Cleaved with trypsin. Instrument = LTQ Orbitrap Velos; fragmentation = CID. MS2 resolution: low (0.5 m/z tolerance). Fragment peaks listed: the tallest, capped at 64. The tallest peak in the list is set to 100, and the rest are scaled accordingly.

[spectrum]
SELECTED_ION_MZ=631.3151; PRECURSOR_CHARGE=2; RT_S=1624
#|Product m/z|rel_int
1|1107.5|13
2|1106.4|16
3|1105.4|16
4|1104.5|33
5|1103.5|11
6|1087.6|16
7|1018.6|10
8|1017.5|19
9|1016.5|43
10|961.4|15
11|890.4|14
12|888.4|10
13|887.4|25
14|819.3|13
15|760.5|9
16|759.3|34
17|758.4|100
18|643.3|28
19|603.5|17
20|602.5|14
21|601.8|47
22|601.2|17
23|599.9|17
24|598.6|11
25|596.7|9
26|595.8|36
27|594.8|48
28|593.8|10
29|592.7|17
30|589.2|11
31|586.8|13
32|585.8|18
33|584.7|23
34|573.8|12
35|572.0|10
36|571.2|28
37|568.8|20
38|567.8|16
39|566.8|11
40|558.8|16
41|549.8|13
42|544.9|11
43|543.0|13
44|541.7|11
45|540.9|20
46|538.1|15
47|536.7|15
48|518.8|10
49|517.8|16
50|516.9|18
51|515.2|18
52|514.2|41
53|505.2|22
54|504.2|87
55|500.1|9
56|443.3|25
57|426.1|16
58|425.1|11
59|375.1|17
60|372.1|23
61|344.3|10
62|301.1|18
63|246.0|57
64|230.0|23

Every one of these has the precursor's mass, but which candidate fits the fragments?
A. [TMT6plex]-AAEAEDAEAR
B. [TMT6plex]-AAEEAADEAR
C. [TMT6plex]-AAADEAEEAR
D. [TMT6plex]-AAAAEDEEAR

Candidate D: [TMT6plex]-AAAAEDEEAR.

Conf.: 99%
Peak assignments:
y(2)	246.0
b(1)	301.1
a(2)	344.3
b(2)	372.1
y(3)	375.1
b(3)	443.3
y(4)	504.2
y(4)+i	505.2
b(4)	514.2
b(4)+i	515.2
b(5)	643.3
b(6)	758.4
b(6)+i	759.3
y(7)	819.3
b(7)	887.4
b(7)+i	888.4
y(8)	890.4
y(9)	961.4
b(8)	1016.5
b(8)+i	1017.5
b(9)	1087.6